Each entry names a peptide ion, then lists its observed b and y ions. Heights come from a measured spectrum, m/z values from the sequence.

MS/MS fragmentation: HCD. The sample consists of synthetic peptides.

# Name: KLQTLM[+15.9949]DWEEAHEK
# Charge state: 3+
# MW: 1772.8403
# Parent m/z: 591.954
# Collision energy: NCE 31
mz	Relative intensity	annotation
147.11	280	y1
242.19	90	b2
242.63	20	y4++
276.16	140	y2
292.69	60	b5++
307.15	30	y5++
366.21	60	b6++
370.24	180	b3
371.67	30	y6++
413.21	290	y3
423.72	30	b7++
464.71	150	y7++
471.29	190	b4
484.25	320	y4
516.76	60	b8++
522.23	80	y8++
581.28	40	b9++
584.38	500	b5
595.74	110	y9++
613.29	699	y5
645.81	20	b10++
652.28	50	y10++
702.81	60	y11++
731.41	130	b6
742.34	999	y6
749.85	60	b12++
766.84	60	y12++
814.37	70	b13++
823.38	90	y13++
846.44	599	b7
928.42	210	y7
1032.52	110	b8
1043.44	300	y8
1161.56	20	b9
1190.48	60	y9
1303.56	20	y10
1361.64	20	b11
1404.61	20	y11
$$$$

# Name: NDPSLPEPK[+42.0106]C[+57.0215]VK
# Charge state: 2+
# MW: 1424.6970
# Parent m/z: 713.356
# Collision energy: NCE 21
mz	Relative intensity	annotation
147.11	10	y1
230.08	60	b2
327.13	30	b3
406.21	10	y3
414.16	50	b4
450.24	30	y7++
506.78	20	y8++
527.25	220	b5
598.82	999	y10++
656.33	30	y11++
673.37	90	y5
753.34	30	b7
802.41	10	y6
899.47	949	y7
1012.55	50	y8
1099.58	30	y9
1196.63	70	y10
$$$$

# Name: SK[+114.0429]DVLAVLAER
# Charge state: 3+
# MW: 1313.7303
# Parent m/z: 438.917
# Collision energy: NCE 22
mz	Relative intensity	annotation
175.12	30	y1
244.65	170	y4++
294.18	130	y5++
304.16	90	y2
329.18	30	b5++
329.70	30	y6++
364.70	100	b6++
375.20	729	y3
414.23	70	b7++
445.20	20	b3
470.78	20	b8++
488.28	999	y4
544.27	190	b4
587.35	340	y5
657.36	270	b5
658.39	310	y6
728.39	759	b6
771.47	30	y7
827.46	410	b7
$$$$

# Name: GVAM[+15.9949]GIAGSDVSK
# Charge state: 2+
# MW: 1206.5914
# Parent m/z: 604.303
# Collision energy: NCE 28
mz	Relative intensity	annotation
147.11	278	y1
157.10	74	b2
228.13	296	b3
234.14	684	y2
333.21	351	y3
375.17	296	b4
417.22	37	y9++
448.24	130	y4
535.27	166	y5
545.28	74	b6
592.29	999	y6
616.31	204	b7
663.33	426	y7
673.33	55	b8
760.37	37	b9
875.39	296	b10
974.46	185	b11
1061.49	74	b12
$$$$

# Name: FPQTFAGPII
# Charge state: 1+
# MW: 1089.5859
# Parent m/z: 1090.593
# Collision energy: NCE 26
mz	Relative intensity	annotation
245.13	50	b2
342.24	150	y3
373.19	90	b3
399.26	110	y4
470.30	80	y5
474.23	300	b4
617.37	180	y6
621.30	400	b5
692.34	999	b6
718.41	140	y7
749.36	669	b7
846.47	120	y8
943.52	150	y9
959.50	629	b9
$$$$